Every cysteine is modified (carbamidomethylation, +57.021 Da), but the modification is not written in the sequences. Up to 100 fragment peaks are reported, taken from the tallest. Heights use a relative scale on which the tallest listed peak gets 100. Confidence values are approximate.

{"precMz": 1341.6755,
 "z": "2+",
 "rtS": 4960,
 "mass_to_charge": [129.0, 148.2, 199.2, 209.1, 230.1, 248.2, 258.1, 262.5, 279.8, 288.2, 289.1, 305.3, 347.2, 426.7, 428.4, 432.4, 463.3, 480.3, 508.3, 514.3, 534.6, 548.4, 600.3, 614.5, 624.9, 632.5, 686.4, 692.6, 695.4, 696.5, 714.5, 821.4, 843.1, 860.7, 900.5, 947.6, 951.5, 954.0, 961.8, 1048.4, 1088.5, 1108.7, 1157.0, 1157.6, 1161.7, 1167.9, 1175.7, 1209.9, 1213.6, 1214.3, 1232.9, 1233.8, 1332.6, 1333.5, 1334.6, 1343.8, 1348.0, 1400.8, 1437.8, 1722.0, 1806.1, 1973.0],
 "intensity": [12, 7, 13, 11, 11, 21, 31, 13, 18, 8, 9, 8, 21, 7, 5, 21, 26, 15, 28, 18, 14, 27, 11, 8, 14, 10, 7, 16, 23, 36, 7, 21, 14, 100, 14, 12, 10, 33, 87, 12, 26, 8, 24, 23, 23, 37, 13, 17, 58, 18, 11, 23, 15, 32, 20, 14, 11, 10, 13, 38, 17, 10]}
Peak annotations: 230.1 (a2 or y2-H2O); 248.2 (y2); 258.1 (b2); 347.2 (y3); 480.3 (a4); 508.3 (b4); 692.6 (b6); 860.7 (y8); 961.8 (y9); 1048.4 (b9); 1088.5 (y20++); 1108.7 (y10); 1157.0 (y21++); 1161.7 (b10); 1232.9 (b11); 1332.6 (prec-H2O++); 1722.0 (b15); 1806.1 (b16-NH3); 1973.0 (y18-H2O)
Ranked matches:
#1 WAIHPSQIDLANEVFTPSEAEVTK [0.99]
Modifications: none
Chemical formula: C121H184N30O39
Theoretical neutral mass: 2681.3337 Da
Precursor mass error: +1.0 ppm
Cleavages seen: 12 of 23
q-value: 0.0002
Source protein: CoA ester lyase (mclA, P71503)
Protein positions: 254-277
Protein's organism: Methylorubrum extorquens
Neutral mass: 2681.336 Da

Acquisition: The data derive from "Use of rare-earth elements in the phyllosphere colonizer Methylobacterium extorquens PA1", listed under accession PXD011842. The sample is from Methylorubrum extorquens PA1. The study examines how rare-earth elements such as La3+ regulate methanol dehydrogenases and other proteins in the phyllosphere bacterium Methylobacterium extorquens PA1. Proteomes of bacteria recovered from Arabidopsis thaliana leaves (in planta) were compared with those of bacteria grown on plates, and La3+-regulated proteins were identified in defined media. Sample conditions: strain: PA1; material: bacterial cells. Cleavage enzyme: trypsin. Instrument and fragmentation method: Orbitrap Fusion, HCD. MS2 resolution: low (0.5 m/z tolerance).